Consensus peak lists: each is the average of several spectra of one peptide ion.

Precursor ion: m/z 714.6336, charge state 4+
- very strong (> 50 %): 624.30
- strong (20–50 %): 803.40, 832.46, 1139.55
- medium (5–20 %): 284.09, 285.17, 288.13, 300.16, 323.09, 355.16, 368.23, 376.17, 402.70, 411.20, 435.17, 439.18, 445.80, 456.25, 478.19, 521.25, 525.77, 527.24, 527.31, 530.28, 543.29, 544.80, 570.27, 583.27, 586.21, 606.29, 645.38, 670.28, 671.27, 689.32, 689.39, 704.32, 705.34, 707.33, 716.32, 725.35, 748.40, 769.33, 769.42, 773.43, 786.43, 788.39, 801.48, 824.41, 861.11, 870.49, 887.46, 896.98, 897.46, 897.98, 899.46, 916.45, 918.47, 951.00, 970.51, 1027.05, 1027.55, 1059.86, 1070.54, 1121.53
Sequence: YLAQNNVLFEGILLKPSMVTPGADHK
Match confidence: probable
Runners-up: nothing close
Modifications: none | Chemical formula: C130H207N33O37S | Matched intensity: 52%
Annotation:
m/z 478.19: int PGADH
m/z 527.24: y5
m/z 570.27: y11 2+
m/z 606.29: y6-H2O
m/z 624.30: y6
m/z 704.32: b6
m/z 705.34: b6 iso1
m/z 707.33: y7-H2O
m/z 725.35: y7
m/z 803.40: b7
m/z 824.41: y8
m/z 832.46: y16 2+
m/z 896.98: y17 2+
m/z 899.46: b8-NH3
m/z 916.45: b8
m/z 951.00: b17 2+
m/z 970.51: y18 2+
m/z 1027.05: y19 2+
m/z 1027.55: y19 2+ iso1
m/z 1121.53: y11-H2O
m/z 1139.55: y11

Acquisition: Sample species: Zea mays. Peptide fragmentation: CID.